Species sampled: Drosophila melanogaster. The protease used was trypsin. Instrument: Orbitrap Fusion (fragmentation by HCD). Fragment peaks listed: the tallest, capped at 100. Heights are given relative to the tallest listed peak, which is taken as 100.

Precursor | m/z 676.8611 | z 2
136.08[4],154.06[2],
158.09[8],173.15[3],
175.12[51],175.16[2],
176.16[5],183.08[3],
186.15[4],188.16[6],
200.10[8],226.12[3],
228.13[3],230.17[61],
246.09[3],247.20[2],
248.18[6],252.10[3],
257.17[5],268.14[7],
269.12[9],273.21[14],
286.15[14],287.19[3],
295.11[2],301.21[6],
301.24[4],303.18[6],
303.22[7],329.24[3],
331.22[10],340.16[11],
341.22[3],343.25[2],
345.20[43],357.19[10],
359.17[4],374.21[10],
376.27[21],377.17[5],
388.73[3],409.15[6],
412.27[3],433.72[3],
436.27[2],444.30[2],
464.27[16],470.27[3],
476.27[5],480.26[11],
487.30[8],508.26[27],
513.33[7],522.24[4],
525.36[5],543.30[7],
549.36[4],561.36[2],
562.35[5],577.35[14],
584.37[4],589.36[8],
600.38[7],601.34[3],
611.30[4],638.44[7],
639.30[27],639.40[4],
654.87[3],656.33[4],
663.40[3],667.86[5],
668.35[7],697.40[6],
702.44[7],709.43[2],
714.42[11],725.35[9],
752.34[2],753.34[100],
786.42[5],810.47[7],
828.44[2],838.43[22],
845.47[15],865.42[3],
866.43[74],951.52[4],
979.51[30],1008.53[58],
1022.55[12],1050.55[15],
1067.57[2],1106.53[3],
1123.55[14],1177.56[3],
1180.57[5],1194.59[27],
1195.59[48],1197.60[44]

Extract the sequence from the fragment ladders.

The precursor at m/z 676.8611 with charge 2+ has a neutral mass of 1351.708 Da.

y series, read from the C-terminus, beginning at water plus a proton (19.018):
y1 175.12: +156.10 = R
y2 303.18: +128.06 = Q
y3 374.21: +71.03 = A
y4 487.30: +113.09 = L/I
y5 600.38: +113.08 = L/I
y6 714.42: +114.04 = N
y7 845.47: +131.05 = M
y8 1008.53: +163.06 = Y
Going from the last y ion to the whole peptide (MH+): 344.18 = D with the terminal +229.16

b ladder, starting at 1.007 for a proton, read from the N-terminus:
b1 345.20: +344.19 = D with the terminal +229.16
b2 508.26: +163.06 = Y
b3 639.30: +131.04 = M
b4 753.34: +114.04 = N
b5 866.43: +113.09 = L/I
b6 979.51: +113.08 = L/I
b7 1050.55: +71.04 = A
Final b -> MH+ less water: 284.15 = possibly Q + R (order not shown)

The peptide in the match is (tmt)-DYMNLLAQR, at 1351.712 Da by calculation. The mass differences alone cannot distinguish L from I.

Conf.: secure
Annotated peaks:
imm. Y: 136.08
y1-NH3: 158.09
y1: 175.12
internal-AQ: 200.10
internal-NL: 228.13
tag ion: 230.17
internal-MN: 246.09
y2-NH3: 286.15
internal-YM: 295.11
y2: 303.18
internal-NLL: 341.22
b1: 345.20
y3-NH3: 357.19
internal-MNL: 359.17
y3: 374.21
internal-YMN: 409.15
y4-NH3: 470.27
a2: 480.26
y4: 487.30
b2: 508.26
internal-YMNL: 522.24
y5: 600.38
a3: 611.30
b3: 639.30
parent-H2O²⁺: 667.86
parent-NH3²⁺: 668.35
y6-NH3: 697.40
y6: 714.42
a4: 725.35
b4: 753.34
y7-NH3: 828.44
a5: 838.43
y7: 845.47
b5: 866.43
a6: 951.52
b6: 979.51
y8: 1008.53
a7: 1022.55
b7: 1050.55